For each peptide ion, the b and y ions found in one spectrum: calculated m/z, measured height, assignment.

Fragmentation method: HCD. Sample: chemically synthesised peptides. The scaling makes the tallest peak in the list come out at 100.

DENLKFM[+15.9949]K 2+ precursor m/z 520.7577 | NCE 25
245.077 | 100% b2; 796.439 | 92% y6; 398.723 | 69% y6^2+; 441.217 | 62% y3; 147.113 | 25% y1; 600.299 | 23% b5; 294.148 | 17% y2; 894.403 | 17% b7;
463.244 | 13% y7^2+; 747.367 | 7% b6; 925.481 | 1% y7

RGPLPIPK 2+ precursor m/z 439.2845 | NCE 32
244.166 | 100% y2; 634.404 | 90% b6; 424.267 | 51% b4; 147.113 | 16% y1; 261.163 | 9% b5^2+; 521.319 | 7% b5; 454.302 | 1% y4

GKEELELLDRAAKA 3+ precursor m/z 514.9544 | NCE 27
679.370 | 100% y12^2+; 186.124 | 32% b2; 614.848 | 27% y11^2+; 550.327 | 16% y10^2+; 663.357 | 16% b12^2+; 429.264 | 11% y8^2+; 686.336 | 10% b6; 315.166 | 8% b3;
493.785 | 8% y9^2+; 744.436 | 8% y7; 218.150 | 7% y2; 631.352 | 7% y6; 727.404 | 7% b13^2+; 799.420 | 7% b7; 258.666 | 5% y5^2+; 557.293 | 5% b5;
857.520 | 5% y8; 444.209 | 4% b4; 372.722 | 3% y7^2+; 516.325 | 3% y5; 627.838 | 3% b11^2+; 986.563 | 3% y9; 592.320 | 2% b10^2+; 289.187 | 1% y3;
316.180 | 1% y6^2+; 343.671 | 1% b6^2+; 400.213 | 1% b7^2+; 1099.647 | 1% y10

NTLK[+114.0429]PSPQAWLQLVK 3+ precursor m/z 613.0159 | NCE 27
541.821 | 100% y9^2+; 633.864 | 65% y11^2+; 857.524 | 60% y7; 786.487 | 50% y6; 754.933 | 48% y12^2+; 1266.720 | 42% y11; 216.098 | 39% b2; 600.408 | 31% y5;
571.320 | 26% b4; 811.475 | 25% y13^2+; 1082.636 | 19% y9; 147.113 | 18% y1; 487.324 | 12% y4; 985.583 | 12% y8; 329.182 | 10% b3; 585.338 | 10% y10^2+;
246.181 | 9% y2; 359.265 | 8% y3; 393.747 | 8% y6^2+; 1051.553 | 8% b9; 1169.668 | 6% y10; 426.732 | 4% b7^2+; 526.280 | 3% b9^2+; 796.433 | 3% b13^2+;
980.516 | 3% b8

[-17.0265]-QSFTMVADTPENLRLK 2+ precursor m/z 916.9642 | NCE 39
447.187 | 100% b4; 970.568 | 46% y8; 869.520 | 37% y7; 1156.632 | 37% y10; 1085.595 | 19% y9; 1255.700 | 15% y11; 643.425 | 14% y5; 346.140 | 12% b3;
416.298 | 6% y3; 578.228 | 6% b5; 529.382 | 5% y4; 1386.741 | 5% y12; 772.468 | 4% y6; 260.197 | 3% y2; 147.113 | 2% y1; 199.071 | 2% b2;
677.296 | 2% b6; 485.788 | 1% y8^2+

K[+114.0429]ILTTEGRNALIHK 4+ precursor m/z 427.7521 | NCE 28
620.344 | 100% y11^2+; 569.820 | 56% y10^2+; 356.229 | 26% b2; 454.775 | 25% y8^2+; 519.296 | 25% y9^2+; 676.886 | 24% y12^2+; 469.313 | 18% b3; 564.312 | 17% b9^2+;
284.172 | 16% y2; 147.113 | 15% y1; 397.256 | 7% y3; 413.898 | 5% y11^3+

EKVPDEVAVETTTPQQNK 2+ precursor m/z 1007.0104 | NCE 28
357.213 | 100% b3; 614.326 | 56% y5; 828.907 | 44% y15^2+; 1046.511 | 41% y9; 1216.617 | 34% y11; 1656.807 | 32% y15; 917.469 | 23% y8; 1145.580 | 22% y10;
258.145 | 21% b2; 878.442 | 21% y16^2+; 715.373 | 16% y6; 797.404 | 16% b7; 967.509 | 14% b9; 698.336 | 9% b6; 816.421 | 9% y7; 1315.685 | 9% y12;
1399.695 | 9% b13; 1444.728 | 9% y13; 1096.552 | 8% b10; 261.156 | 7% y2; 569.293 | 7% b5; 868.441 | 7% b8; 389.214 | 3% y3; 942.489 | 3% y17^2+;
1298.647 | 3% b12

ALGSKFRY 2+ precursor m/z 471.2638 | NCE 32
757.399 | 100% y6; 379.203 | 30% y6^2+; 435.745 | 26% y7^2+; 485.251 | 17% y3; 185.128 | 14% b2; 613.346 | 12% y4; 700.378 | 12% y5; 350.692 | 6% y5^2+;
870.483 | 4% y7; 242.150 | 3% b3; 182.081 | 2% y1; 307.176 | 2% y4^2+; 338.182 | 2% y2; 380.727 | 2% b7^2+

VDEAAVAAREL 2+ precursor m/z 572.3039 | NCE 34
559.320 | 100% y5; 658.388 | 78% y6; 729.425 | 73% y7; 215.103 | 70% b2; 800.462 | 40% y8; 344.145 | 33% b3; 488.283 | 32% y4; 929.505 | 23% y9;
1044.532 | 20% y10; 486.219 | 14% b5; 415.182 | 13% b4; 417.246 | 10% y3; 132.102 | 2% y1; 261.145 | 1% y2; 329.698 | 1% y6^2+; 585.288 | 1% b6;
883.463 | 1% b9

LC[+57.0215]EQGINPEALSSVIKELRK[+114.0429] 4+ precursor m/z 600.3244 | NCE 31
792.459 | 100% y13^2+; 528.642 | 68% y13^3+; 679.412 | 46% y11^2+; 588.245 | 29% b5; 743.933 | 19% y12^2+; 849.481 | 19% y14^2+; 643.893 | 13% y10^2+; 701.329 | 13% b6;
587.351 | 11% y9^2+; 659.383 | 8% y4; 815.372 | 8% b7; 787.478 | 7% y5; 900.562 | 7% y6; 274.122 | 6% b2; 530.341 | 4% y3; 531.223 | 4% b4;
543.835 | 4% y8^2+; 261.156 | 3% y1; 403.165 | 3% b3; 566.656 | 3% y14^3+; 1173.695 | 3% y9; 450.785 | 2% y6^2+; 1086.663 | 2% y8; 1286.779 | 1% y10